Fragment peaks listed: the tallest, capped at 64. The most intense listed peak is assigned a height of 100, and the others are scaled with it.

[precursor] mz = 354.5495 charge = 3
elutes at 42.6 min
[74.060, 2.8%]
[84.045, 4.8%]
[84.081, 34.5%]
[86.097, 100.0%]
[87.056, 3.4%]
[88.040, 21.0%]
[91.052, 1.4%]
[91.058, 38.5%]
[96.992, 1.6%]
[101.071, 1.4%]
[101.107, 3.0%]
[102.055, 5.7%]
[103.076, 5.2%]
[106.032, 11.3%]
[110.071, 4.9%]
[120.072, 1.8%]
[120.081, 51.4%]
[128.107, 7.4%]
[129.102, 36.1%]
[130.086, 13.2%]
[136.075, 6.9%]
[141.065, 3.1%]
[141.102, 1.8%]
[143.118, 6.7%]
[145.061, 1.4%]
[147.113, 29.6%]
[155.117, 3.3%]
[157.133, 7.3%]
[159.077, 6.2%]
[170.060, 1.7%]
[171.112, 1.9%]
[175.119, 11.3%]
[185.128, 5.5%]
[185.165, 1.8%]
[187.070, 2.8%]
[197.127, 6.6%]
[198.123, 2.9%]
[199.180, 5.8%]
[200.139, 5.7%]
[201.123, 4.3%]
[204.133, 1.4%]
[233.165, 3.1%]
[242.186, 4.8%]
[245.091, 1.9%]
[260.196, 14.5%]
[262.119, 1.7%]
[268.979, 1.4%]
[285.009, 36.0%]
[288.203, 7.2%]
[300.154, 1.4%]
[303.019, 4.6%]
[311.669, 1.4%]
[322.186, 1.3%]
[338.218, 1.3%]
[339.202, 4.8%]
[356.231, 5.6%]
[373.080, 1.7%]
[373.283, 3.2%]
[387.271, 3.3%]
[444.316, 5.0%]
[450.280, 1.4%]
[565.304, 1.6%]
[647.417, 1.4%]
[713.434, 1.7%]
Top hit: KINFDALLK
Confidence: 0.99
Modified residues: none
Explained intensity: 62%
Bonds covered: 6 of 8
From protein: Bax inhibitor 1 (TMBIM6, P55061)
Protein positions: 7-15
Marked peaks: 147.113 [y1], 74.060 [y1^2+], 260.196 [y2], 373.283 [y3], 444.316 [y4], 242.186 [b2], 356.231 [b3], 129.102 [y1-H2O], 130.086 [y1-NH3], 338.218 [b3-H2O], 339.202 [b3-NH3], 101.107 [a1], 157.133 [int(AL-CO)], 159.077 [int(DA-CO)], 185.128 [int(AL)], 187.070 [int(DA)], 262.119 [int(NF)], 300.154 [int(DAL)], 84.081 [immonium K-NH3], 86.097 [immonium L/I], 87.056 [immonium N], 88.040 [immonium D], 120.081 [immonium F]

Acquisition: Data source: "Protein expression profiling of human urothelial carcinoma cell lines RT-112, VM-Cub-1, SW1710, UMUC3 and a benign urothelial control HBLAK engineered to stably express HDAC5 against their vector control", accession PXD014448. Sample from Homo sapiens. Cells lysed in urea/thiourea/CHAPS buffer, proteins stacked in acrylamide gel, in-gel trypsin digestion; label-free LC-MS on Ultimate 3000 RSLC with 2 h gradient and Q Exactive Plus, data-dependent top10; MaxQuant LFQ. Conditions of this sample: strain: SW1710; material: cultured cells; genotype: HDAC5 overexpression (lentiviral); health: urothelial carcinoma; medium: DMEM GlutaMAX with 10% fetal calf serum. Proteins were digested with trypsin. These are HCD spectra.